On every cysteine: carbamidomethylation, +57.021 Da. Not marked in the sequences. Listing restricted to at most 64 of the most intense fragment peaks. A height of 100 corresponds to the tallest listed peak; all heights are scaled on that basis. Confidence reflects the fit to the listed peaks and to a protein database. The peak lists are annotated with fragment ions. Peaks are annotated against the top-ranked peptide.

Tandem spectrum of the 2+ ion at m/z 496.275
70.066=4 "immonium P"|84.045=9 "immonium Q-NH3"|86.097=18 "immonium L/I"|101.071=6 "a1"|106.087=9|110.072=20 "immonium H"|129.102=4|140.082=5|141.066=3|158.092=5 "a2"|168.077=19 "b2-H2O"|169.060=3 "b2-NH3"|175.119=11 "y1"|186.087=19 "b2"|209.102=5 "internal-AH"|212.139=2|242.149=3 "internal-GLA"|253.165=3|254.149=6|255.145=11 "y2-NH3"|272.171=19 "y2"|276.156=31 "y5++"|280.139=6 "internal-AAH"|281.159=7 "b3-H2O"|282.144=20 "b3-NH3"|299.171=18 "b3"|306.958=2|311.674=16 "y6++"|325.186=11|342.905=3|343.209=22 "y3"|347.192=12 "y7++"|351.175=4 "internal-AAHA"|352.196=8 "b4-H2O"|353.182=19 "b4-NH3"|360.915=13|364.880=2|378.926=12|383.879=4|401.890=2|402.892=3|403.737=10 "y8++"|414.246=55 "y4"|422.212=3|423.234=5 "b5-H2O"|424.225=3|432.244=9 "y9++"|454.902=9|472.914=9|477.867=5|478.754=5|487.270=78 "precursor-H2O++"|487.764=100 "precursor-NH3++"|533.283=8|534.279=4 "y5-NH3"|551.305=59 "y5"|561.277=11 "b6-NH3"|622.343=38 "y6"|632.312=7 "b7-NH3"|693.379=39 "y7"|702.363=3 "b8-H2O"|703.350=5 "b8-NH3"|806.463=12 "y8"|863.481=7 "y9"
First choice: QGLAAHAAPR (confidence 0.99)
Elemental formula: C42H70N16O12 | Intensity explained: 86% | Cleavages seen: 9 of 9 | Protein's organism: Bacillus atrophaeus | Neutral mass: 990.535 Da

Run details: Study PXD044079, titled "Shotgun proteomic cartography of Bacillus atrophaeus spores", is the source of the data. The sample material stems from Bacillus atrophaeus ATCC 9372. Sample details: strain: ATCC 9372; material: spores; extract: SDS-PAGE single band, trypsin digest. Enzymatic digestion was performed using trypsin. Recorded on Q Exactive HF.